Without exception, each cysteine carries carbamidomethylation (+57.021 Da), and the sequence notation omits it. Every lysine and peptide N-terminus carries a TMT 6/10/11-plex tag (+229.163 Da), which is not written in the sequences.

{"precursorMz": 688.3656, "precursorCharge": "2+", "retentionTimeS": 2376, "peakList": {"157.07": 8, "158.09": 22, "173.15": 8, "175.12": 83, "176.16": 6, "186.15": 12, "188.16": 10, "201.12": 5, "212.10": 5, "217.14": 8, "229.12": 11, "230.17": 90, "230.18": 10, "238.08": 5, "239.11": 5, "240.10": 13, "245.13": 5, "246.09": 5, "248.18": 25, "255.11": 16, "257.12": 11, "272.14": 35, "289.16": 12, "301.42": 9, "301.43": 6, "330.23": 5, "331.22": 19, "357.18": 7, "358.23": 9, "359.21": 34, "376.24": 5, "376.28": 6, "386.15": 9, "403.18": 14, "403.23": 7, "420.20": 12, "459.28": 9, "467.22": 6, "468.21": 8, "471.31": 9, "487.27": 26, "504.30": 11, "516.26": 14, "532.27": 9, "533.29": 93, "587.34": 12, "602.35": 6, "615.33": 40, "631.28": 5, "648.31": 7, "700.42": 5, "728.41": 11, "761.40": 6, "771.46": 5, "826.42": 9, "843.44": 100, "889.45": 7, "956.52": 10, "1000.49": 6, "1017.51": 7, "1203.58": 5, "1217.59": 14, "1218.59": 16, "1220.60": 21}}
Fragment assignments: y1 175.12; y2 289.16; y3 420.20; y4 533.29; y5 648.31; y6 761.40; y7 889.45; y8 1017.51; b1 359.21; b2 487.27; b3 615.33; b4 728.41; b5 843.44; b6 956.52; y1-NH3 158.09; y2-NH3 272.14; y3-NH3 403.18; y4-NH3 516.26; y5-NH3 631.28; y8-NH3 1000.49; b5-NH3 826.42; a1 331.22; a2 459.28; a3 587.34; a4 700.42; int(LD-CO) 201.12; int(IM-CO) 217.14; int(LD) 229.12; int(IM) 245.13; int(MN) 246.09; int(QQ) 257.12; int(QLD) 357.18; tag ion 230.17
Interpretation: EQQLDIMNR
Confidence in the match: 0.99
Formula: C54[13C]4H99N16[15N]O19S
Calculated mass: 1374.7128 Da
Explained intensity: 72%
Bonds covered: 8 of 8
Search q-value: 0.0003
Residues the ladder does not order: none

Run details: Organism: Mus musculus. The sample: run type: fraction series; material: hippocampus; time: 12 months of age; extract: RIPA-insoluble fraction (8 M urea, 2% SDS); tmt mix: wild type and N40K transgenic; fraction: 29. The digesting enzyme was trypsin. Acquired on Q Exactive HF with HCD.